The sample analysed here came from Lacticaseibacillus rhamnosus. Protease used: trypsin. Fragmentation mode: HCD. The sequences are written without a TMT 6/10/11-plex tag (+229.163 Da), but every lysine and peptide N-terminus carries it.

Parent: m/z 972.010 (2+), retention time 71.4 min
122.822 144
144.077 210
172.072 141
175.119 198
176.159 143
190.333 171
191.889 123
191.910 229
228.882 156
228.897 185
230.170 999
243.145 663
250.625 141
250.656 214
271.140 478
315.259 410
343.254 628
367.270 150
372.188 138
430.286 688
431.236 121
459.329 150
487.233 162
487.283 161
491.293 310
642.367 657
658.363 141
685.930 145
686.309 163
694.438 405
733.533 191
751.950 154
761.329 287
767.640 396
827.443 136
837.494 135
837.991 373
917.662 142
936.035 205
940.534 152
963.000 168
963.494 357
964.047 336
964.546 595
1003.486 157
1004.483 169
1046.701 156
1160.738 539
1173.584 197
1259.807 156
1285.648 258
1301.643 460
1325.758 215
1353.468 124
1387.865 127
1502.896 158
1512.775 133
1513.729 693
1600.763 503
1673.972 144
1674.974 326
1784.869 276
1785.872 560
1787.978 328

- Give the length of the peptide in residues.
  A total of 15 residues.

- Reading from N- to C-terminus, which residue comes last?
  It is arginine (R).

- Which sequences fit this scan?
  ISPDQGLSEEQVQQR, 99%

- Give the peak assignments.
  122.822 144 ?
144.077 210 ?
172.072 141 ?
175.119 198 y1+
176.159 143 ?
190.333 171 ?
191.889 123 ?
191.910 229 ?
228.882 156 ?
228.897 185 ?
230.170 999 tag ion
243.145 663 ?
250.625 141 ?
250.656 214 ?
271.140 478 ?
315.259 410 a1+
343.254 628 b1+
367.270 150 ?
372.188 138 ?
430.286 688 b2+
431.236 121 y3+
459.329 150 ?
487.233 162 ?
487.283 161 ?
491.293 310 ?
642.367 657 b4+
658.363 141 y5+
685.930 145 ?
686.309 163 ?
694.438 405 ?
733.533 191 ?
751.950 154 ?
761.329 287 ?
767.640 396 ?
827.443 136 b6+
837.494 135 ?
837.991 373 ?
917.662 142 ?
936.035 205 ?
940.534 152 b7+
963.000 168 parent-H2O++
963.494 357 parent-NH3++
964.047 336 ?
964.546 595 ?
1003.486 157 y8+
1004.483 169 y8+ iso1
1046.701 156 ?
1160.738 539 ?
1173.584 197 y10+
1259.807 156 ?
1285.648 258 b10+
1301.643 460 y11+
1325.758 215 ?
1353.468 124 ?
1387.865 127 ?
1502.896 158 ?
1512.775 133 b12+
1513.729 693 y13+
1600.763 503 y14+
1673.972 144 ?
1674.974 326 ?
1784.869 276 ?
1785.872 560 ?
1787.978 328 ?

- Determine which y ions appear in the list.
  y1, y3, y5, y8, y10, y11, y13 and y14.